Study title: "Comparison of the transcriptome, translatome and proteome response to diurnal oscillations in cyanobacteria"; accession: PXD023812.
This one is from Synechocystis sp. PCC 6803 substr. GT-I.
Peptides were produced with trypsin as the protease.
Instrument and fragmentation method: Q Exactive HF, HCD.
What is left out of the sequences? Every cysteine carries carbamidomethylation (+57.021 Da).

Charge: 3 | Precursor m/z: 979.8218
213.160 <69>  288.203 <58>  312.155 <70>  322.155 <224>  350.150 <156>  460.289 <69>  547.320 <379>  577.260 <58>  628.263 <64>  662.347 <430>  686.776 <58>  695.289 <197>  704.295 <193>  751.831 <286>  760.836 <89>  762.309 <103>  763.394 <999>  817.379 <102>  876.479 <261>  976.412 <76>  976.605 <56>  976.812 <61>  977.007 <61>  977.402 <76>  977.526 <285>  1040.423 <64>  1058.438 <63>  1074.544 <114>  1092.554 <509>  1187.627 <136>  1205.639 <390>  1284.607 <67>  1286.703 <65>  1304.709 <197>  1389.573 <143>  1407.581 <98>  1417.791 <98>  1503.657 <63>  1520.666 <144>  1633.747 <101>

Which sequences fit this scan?
WYPDEASQSNQTLLVLDTLTN(+0.98)STALR
Confidence: secure

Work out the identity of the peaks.
763.394 [y7+]; 1092.554 [y10+]; 662.347 [y6+]; 1205.639 [y11+]; 547.320 [y5+]; 977.526 [y9+]; 876.479 [y8+]; 322.155 [a2+]; 1304.709 [y12+]; 350.150 [b2+]; 1520.666 [b13+]; 1389.573 [b12-H2O+]; 1187.627 [y11-H2O+]; 1074.544 [y10-H2O+]; 762.309 [b6+]; 1633.747 [b14+]; 1417.791 [y13+]; 1407.581 [b12+]; 977.402 [b8+]; 213.160 [internal LV]; 460.289 [y4+]; 1286.703 [y12-H2O+]; 288.203 [y2+]

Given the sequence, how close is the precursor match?
Calculation gives m/z 979.8207, hence an error of +1.1 ppm.

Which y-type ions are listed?
y2, y4, y5, y6, y7, y8, y9, y10, y11, y12 and y13.

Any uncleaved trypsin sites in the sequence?
No missed cleavages.